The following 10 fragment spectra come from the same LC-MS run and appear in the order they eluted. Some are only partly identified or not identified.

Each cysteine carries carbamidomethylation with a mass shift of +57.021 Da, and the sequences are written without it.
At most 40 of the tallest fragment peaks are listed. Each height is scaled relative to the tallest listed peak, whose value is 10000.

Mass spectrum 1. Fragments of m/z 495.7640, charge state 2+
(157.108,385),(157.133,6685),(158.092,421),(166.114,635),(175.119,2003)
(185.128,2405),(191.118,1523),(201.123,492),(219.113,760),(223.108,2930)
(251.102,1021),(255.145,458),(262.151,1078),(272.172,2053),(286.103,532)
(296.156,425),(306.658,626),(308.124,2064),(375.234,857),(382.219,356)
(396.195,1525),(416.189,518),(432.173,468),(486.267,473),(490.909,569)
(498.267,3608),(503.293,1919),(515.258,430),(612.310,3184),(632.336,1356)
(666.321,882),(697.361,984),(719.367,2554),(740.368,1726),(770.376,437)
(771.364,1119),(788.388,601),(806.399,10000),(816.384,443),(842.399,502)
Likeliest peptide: ALSSEQISR (0.99)
Interpreted peaks: y1-18 at 157.108; a2 at 157.133; y1-17 at 158.092; y1 at 175.119; b2 at 185.128; int(LS) at 201.123; y2 at 262.151; y3 at 375.234; int(SSEQ) at 432.173; y4-17 at 486.267; y4 at 503.293; y5 at 632.336; y6 at 719.367; y7-18 at 788.388; y7 at 806.399

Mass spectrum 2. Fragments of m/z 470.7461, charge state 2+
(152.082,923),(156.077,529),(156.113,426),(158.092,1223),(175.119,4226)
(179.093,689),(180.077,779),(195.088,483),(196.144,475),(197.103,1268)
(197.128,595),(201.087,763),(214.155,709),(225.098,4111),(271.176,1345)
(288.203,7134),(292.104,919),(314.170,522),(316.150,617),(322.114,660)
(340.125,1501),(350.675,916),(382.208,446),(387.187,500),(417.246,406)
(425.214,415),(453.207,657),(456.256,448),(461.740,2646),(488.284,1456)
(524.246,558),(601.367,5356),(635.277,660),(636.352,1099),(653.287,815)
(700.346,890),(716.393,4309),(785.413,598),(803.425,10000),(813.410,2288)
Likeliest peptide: HSDIAELR (0.99)
Interpreted peaks: y1-17 at 158.092; y1 at 175.119; a2 at 197.103; int(AE) at 201.087; b2 at 225.098; y2-17 at 271.176; y2 at 288.203; int(IAE) at 314.170; int(SDI) at 316.150; b3-18 at 322.114; b3 at 340.125; int(SDIA) at 387.187; y3 at 417.246; a4 at 425.214; b4 at 453.207; parent-18^2+ at 461.740; y4 at 488.284; b5 at 524.246; y5 at 601.367; b6-18 at 635.277; b6 at 653.287; y6 at 716.393; y7-18 at 785.413; y7 at 803.425

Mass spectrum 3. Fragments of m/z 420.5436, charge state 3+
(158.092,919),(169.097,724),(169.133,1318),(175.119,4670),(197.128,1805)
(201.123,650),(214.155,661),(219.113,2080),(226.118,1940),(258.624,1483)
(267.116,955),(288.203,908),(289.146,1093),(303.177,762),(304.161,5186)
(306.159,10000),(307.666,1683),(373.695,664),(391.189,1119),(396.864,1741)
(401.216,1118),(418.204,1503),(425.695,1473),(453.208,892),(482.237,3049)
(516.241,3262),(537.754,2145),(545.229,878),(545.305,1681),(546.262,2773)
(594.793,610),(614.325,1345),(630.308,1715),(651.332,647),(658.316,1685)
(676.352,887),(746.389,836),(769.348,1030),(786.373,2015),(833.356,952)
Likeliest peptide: APQISADRDMR (0.99)
Interpreted peaks: y1-17 at 158.092; b2 at 169.097; y1 at 175.119; int(IS) at 201.123; int(PQ) at 226.118; y4^2+ at 289.146; y2 at 306.159; y10^3+ at 396.864; y7^2+ at 425.695; y8^2+ at 482.237; y9-17^2+ at 537.754; y9^2+ at 546.262; y10^2+ at 594.793; parent^2+ at 630.308; y7-17 at 833.356

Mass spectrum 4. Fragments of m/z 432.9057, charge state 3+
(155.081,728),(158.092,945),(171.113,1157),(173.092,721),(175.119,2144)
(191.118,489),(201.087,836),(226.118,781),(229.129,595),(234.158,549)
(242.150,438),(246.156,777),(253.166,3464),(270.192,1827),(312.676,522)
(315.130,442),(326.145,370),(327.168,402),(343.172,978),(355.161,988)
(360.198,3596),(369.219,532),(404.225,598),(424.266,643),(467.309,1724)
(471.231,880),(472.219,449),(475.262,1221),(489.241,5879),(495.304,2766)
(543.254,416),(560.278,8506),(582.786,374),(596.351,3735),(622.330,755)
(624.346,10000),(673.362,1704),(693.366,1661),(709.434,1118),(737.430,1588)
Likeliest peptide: LRPGAELAENAR (0.99)
Interpreted peaks: int(PG) at 155.081; y1-17 at 158.092; int(AE-28) at 173.092; y1 at 175.119; int(AE) at 201.087; int(PGA) at 226.118; y2-17 at 229.129; y2 at 246.156; b2-17 at 253.166; b2 at 270.192; b6^2+ at 312.676; int(AEN) at 315.130; y3-17 at 343.172; int(PGAE) at 355.161; y3 at 360.198; b7^2+ at 369.219; b4 at 424.266; a5 at 467.309; y4-18 at 471.231; y4-17 at 472.219; y4 at 489.241; b5 at 495.304; y5-17 at 543.254; y5 at 560.278; a6 at 596.351; b6 at 624.346; y6 at 673.362; a7 at 709.434; b7 at 737.430

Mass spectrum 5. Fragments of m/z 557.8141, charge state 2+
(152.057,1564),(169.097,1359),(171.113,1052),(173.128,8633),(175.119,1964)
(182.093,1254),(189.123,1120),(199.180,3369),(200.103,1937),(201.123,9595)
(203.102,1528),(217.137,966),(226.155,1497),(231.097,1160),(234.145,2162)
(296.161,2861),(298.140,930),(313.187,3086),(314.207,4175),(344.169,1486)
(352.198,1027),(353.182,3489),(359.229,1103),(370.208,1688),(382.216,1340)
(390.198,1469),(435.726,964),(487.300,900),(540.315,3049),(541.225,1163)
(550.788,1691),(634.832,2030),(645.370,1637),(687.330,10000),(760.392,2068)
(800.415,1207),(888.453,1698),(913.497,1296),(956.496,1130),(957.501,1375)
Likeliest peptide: LLQDGTAGALR (0.90)
Interpreted peaks: y1 at 175.119; a2 at 199.180; y9-18^2+ at 435.726; y5 at 487.300; y7 at 645.370; y8 at 760.392; y9 at 888.453
Probable second peptide in the scan: TVLIPAENEK [z=2] - b2 at 201.123; b3 at 314.207; y3 at 390.198; y6 at 687.330; y7 at 800.415; y8 at 913.497

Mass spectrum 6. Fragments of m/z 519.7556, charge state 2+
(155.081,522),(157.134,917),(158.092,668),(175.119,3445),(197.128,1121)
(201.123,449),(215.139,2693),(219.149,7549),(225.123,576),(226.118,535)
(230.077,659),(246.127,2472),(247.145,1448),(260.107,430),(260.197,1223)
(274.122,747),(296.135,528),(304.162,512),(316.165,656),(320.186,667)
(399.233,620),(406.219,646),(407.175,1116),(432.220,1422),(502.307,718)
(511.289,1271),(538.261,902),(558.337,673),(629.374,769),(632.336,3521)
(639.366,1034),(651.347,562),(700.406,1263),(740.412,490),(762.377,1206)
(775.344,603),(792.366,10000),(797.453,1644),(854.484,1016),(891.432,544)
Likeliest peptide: FVCLSGAER (0.99)
Interpreted peaks: y1-17 at 158.092; y1 at 175.119; int(LS) at 201.123; a2 at 219.149; int(CL-28) at 246.127; b2 at 247.145; int(VC) at 260.107; int(CL) at 274.122; y2 at 304.162; b3 at 407.175; y4 at 432.220; y6 at 632.336; y7-17 at 775.344; y7 at 792.366; y8 at 891.432
Probable second peptide in the scan: AIGPAAAQLAR [z=2] - y5 at 558.337; y6 at 629.374; y7 at 700.406; y9 at 854.484

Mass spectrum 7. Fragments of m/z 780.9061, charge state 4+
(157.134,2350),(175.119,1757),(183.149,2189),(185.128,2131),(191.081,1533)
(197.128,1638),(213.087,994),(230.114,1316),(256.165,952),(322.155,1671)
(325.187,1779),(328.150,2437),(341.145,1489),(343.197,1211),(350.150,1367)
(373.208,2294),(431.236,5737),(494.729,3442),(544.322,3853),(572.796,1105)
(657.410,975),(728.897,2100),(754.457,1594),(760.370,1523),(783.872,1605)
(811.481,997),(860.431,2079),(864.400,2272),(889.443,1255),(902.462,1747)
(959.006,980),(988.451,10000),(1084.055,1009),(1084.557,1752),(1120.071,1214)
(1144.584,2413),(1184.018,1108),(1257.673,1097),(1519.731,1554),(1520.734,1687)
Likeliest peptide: LTQLSPDQASYIGVKPEGPFKPEHYRY (0.60)
Interpreted peaks: b2-18 at 197.128; b3-18 at 325.187; b3 at 343.197; y12^2+ at 760.370; y6 at 864.400; y15^2+ at 902.462; y16^2+ at 959.006; y18^2+ at 1084.055; y18^2+ isotope at 1084.557; y12 at 1519.731; y12 isotope at 1520.734
Probable second peptide in the scan: ALAAGDTEHGCTVHEVTSELDDGPILGQAR [z=4] - y1 at 175.119; b2 at 185.128; b3 at 256.165; y4 at 431.236; y5 at 544.322; y7 at 754.457; y8 at 811.481

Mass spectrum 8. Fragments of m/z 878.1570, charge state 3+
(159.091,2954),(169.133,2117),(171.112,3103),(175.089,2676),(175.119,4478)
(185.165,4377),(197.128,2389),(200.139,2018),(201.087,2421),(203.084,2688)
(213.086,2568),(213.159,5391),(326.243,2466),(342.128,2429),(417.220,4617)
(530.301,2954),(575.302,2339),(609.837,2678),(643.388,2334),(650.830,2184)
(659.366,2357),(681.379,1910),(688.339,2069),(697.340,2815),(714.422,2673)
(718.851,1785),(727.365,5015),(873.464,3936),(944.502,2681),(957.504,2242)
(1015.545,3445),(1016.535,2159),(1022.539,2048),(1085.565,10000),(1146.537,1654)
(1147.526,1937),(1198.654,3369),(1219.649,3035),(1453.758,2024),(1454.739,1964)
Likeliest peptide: VLISGPSPAAEITVVLGANEALLGNAR (0.90)
Interpreted peaks: y1 at 175.119; a2 at 185.165; b2 at 213.159; b3 at 326.243; y4 at 417.220; y5 at 530.301; y6 at 643.388; y7 at 714.422; y9 at 957.504; b11 at 1022.539; y11 at 1085.565; y12 at 1198.654

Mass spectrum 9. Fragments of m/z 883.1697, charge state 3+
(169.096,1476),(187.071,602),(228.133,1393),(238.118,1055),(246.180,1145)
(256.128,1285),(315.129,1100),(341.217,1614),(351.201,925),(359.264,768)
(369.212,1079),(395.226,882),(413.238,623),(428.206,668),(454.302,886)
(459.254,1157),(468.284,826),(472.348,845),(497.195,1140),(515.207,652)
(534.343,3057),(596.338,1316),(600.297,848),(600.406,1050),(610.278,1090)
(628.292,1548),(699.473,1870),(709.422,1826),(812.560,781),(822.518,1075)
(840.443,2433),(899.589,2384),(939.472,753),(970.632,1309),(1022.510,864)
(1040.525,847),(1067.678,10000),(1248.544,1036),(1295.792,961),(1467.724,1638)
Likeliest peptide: GGIGDDLPTLTLGAADLPASIVQLIVK (0.99)
Interpreted peaks: int(PA) at 169.096; int(AD) at 187.071; b3 at 228.133; int(PAS-18) at 238.118; y2 at 246.180; int(PAS) at 256.128; int(GAAD) at 315.129; int(IVQ) at 341.217; y3 at 359.264; int(LPAS) at 369.212; int(PTLT) at 413.238; int(IVQL) at 454.302; y4 at 472.348; b6-18 at 497.195; b6 at 515.207; y10^2+ at 534.343; int(PASIVQ) at 596.338; a7 at 600.297; y5 at 600.406; b7-18 at 610.278; b7 at 628.292; y6 at 699.473; y7 at 812.560; y8 at 899.589; b10 at 939.472; y9 at 970.632; b11-18 at 1022.510; b11 at 1040.525; y10 at 1067.678; y12 at 1295.792; b16 at 1467.724

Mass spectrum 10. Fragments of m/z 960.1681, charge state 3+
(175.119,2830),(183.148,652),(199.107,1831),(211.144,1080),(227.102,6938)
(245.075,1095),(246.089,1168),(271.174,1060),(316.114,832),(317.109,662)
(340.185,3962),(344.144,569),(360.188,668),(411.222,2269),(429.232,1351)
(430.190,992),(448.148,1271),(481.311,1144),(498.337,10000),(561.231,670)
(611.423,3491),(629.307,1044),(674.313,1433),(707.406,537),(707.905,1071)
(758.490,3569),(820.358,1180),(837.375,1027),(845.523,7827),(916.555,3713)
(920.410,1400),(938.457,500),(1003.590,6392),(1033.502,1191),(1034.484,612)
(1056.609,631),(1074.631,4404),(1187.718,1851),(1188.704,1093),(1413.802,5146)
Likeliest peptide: MNSDILYTIVDEAPELASASFLPIIR (0.99)
Interpreted peaks: y1 at 175.119; int(LP-28) at 183.148; int(PE-28) at 199.107; int(LP) at 211.144; int(PE) at 227.102; int(DE) at 245.075; b2 at 246.089; y2-17 at 271.174; int(DEA) at 316.114; int(NSD) at 317.109; int(PEL) at 340.185; int(VDE) at 344.144; int(APEL) at 411.222; int(SDIL) at 429.232; int(NSDI) at 430.190; b4 at 448.148; y4-17 at 481.311; y4 at 498.337; b5 at 561.231; y5 at 611.423; b6 at 674.313; y13^2+ at 707.406; y6 at 758.490; b7-17 at 820.358; b7 at 837.375; y7 at 845.523; y8 at 916.555; b8-18 at 920.410; y9 at 1003.590; b9-18 at 1033.502; b9-17 at 1034.484; y10-18 at 1056.609; y10 at 1074.631; y11 at 1187.718; y13 at 1413.802

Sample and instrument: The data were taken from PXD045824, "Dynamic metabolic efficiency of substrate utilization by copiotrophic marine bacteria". The study's record names Alteromonas macleodii and Ruegeria pomeroyi DSS-3. Sample details: strain: DSS-3; material: cells; medium: glucose + acetate. The protease here was trypsin. Source instrument: Orbitrap Fusion.